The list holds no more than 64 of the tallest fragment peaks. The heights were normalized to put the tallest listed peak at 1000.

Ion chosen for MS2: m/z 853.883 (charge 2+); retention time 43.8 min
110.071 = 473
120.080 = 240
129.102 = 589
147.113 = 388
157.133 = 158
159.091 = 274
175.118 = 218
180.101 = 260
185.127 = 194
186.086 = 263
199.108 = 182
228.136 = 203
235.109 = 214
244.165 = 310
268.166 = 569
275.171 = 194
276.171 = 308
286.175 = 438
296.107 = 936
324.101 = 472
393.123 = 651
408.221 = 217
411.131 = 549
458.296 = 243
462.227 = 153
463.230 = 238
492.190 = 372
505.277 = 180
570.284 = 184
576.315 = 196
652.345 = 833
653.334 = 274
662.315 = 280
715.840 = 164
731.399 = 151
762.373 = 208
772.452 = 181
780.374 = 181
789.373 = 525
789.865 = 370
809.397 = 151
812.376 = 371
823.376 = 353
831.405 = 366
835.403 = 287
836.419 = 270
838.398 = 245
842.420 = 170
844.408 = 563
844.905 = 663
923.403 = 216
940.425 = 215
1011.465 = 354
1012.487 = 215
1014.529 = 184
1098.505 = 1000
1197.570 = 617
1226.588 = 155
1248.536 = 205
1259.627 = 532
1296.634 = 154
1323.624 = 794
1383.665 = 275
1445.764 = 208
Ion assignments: {"120.080": "imm(F)", "129.102": "y1-18", "147.113": "y1", "268.166": "internal SVV-18", "276.171": "y2-18", "286.175": "internal SVV", "296.107": "a2", "324.101": "b2", "393.123": "b3-18", "408.221": "y4", "411.131": "b3", "492.190": "b4-18", "652.345": "y6", "812.376": "y7", "923.403": "y8-17", "940.425": "y8", "1011.465": "y9", "1098.505": "y10", "1197.570": "y11", "1296.634": "y12", "1383.665": "y13"}
Suggested sequence: C(cam)YSVVSAQC(cam)PFGGFK, near certain
Mods: carbamidomethylation on C1 and carbamidomethylation on C9
Formula: C76H111N19O22S2
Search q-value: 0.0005
Taxon: Bos taurus
Neutral mass: 1705.751 Da
Peptide ends: one end was not made by the enzyme

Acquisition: Biological source: Bos taurus. The study follows how the rumen epithelium of dairy calves changes in protein make-up from birth to after weaning. Male Holstein calves were sampled at day 0, 30, 60 and 90 of age, five per age. Their rumen epithelium was profiled by label-free shotgun proteomics. Sample details: strain: Holstein; material: rumen epithelium. The digestion used trypsin. The measurements used Q Exactive HF as the mass spectrometer and HCD for fragmentation.